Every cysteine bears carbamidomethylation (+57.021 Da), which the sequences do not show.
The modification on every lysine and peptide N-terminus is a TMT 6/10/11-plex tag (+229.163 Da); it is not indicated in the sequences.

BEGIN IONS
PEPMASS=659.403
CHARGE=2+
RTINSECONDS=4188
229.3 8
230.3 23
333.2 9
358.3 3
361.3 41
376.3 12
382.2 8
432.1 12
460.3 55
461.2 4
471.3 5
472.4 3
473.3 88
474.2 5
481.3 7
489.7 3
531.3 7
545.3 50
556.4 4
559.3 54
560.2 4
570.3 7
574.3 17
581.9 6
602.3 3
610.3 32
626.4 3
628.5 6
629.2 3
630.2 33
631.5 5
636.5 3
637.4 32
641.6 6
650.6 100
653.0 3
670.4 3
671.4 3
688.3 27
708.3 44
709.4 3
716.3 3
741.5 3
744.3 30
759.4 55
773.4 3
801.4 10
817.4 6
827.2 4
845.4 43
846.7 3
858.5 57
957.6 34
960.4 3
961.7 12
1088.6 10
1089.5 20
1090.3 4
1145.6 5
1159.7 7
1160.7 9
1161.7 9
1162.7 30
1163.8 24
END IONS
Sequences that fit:
- MVVANTPK, 99%
PTMs: only the fixed ones
Calculated mass: 1316.7892 Da
Explained intensity: 63%
Backbone bonds with an ion: 7 of 7
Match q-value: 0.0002
Taxon: Paratrimastix pyriformis
Neutral mass: 1316.791 Da
Stretches of unproven order: none
Fragment annotation:
* 333.2 = a1
* 358.3 = y1-H2O
* 361.3 = b1
* 376.3 = y1
* 432.1 = a2
* 460.3 = b2
* 461.2 = b2 isotope
* 473.3 = y2
* 474.2 = y2 isotope
* 531.3 = a3
* 556.4 = y3-H2O
* 559.3 = b3
* 560.2 = b3 isotope
* 574.3 = y3
* 602.3 = a4
* 630.2 = b4
* 650.6 = precursor-H2O^2
* 670.4 = y4-H2O
* 671.4 = y4-NH3
* 688.3 = y4
* 741.5 = y5-H2O
* 744.3 = b5
* 759.4 = y5
* 817.4 = a6
* 845.4 = b6
* 858.5 = y6
* 957.6 = y7

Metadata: The sample was sourced from Paratrimastix pyriformis. Conditions of this sample: material: cells; tmt channels: differential centrifugation subcellular fractions (LOPIT). Protease: trypsin. Instrument and fragmentation method: Orbitrap Fusion, CID. Fragments were measured at unit resolution, so match them within 0.5 m/z.